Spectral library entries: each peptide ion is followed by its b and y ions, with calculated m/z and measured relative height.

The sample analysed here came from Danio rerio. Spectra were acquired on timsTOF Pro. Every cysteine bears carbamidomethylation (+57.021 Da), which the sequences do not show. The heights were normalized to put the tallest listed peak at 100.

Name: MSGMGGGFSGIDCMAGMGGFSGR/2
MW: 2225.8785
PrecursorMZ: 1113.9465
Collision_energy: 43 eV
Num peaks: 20
232.140 63 y2
276.101 64 b3
319.172 66 y3
407.142 29 b4
464.163 43 b5
466.241 100 y4
521.185 57 b6
523.262 26 y5
578.206 30 b7
580.284 88 y6
711.324 36 y7
725.275 30 b8
768.346 36 y8
812.307 75 b9
839.383 49 y9
970.423 25 y10
982.412 37 b11
1097.439 28 b12
1130.454 26 y11
1245.481 29 y12

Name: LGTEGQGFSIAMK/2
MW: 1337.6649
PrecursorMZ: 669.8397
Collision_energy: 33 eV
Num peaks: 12
272.160 56 b3
278.153 75 y2
349.190 79 y3
401.203 83 b4
462.274 73 y4
549.307 67 y5
586.283 38 b6
696.375 100 y6
753.396 33 y7
881.455 17 y8
938.476 36 y9
1067.519 29 y10

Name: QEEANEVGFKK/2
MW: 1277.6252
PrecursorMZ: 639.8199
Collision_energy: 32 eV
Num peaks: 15
258.108 42 b2
275.208 19 y2
387.151 49 b3
422.276 36 y3
458.188 25 b4
479.298 100 y4
572.231 9 b5
578.366 69 y5
701.274 11 b6
707.409 34 y6
800.342 9 b7
821.452 44 y7
892.489 22 y8
1021.531 28 y9
1150.574 41 y10

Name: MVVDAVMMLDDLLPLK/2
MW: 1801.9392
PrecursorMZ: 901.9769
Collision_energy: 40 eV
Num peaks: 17
260.197 62 y2
330.185 38 b3
357.250 88 y3
445.212 51 b4
470.334 90 y4
516.249 100 b5
583.418 65 y5
615.317 48 b6
698.445 88 y6
746.358 59 b7
813.472 45 y7
877.398 71 b8
926.556 35 y8
1057.596 29 y9
1188.637 72 y10
1220.536 36 b11
1287.705 75 y11

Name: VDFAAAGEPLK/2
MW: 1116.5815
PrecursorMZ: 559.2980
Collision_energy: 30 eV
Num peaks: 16
215.103 30 b2
260.197 15 y2
357.250 78 y3
362.171 25 b3
433.208 30 b4
486.292 6 y4
504.245 10 b5
543.314 100 y5
575.282 14 b6
614.351 45 y6
685.388 63 y7
756.425 45 y8
858.399 15 b9
903.493 34 y9
971.483 25 b10
1018.520 31 y10

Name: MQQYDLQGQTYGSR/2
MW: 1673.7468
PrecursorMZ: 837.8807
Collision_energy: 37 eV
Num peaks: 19
260.106 44 b2
262.151 39 y2
319.172 51 y3
388.165 56 b3
482.236 41 y4
551.228 45 b4
583.283 100 y5
666.255 33 b5
711.342 14 y6
768.363 64 y7
779.339 16 b6
896.422 16 y8
907.398 70 b7
964.419 30 b8
1009.506 30 y9
1124.533 7 y10
1193.526 25 b10
1287.596 7 y11
1415.655 18 y12

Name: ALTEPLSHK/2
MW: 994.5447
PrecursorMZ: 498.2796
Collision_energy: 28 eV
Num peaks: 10
284.172 63 y2
286.176 18 b3
371.204 100 y3
415.219 19 b4
484.288 37 y4
581.341 94 y5
710.383 40 y6
712.388 37 b7
811.431 13 y7
924.515 16 y8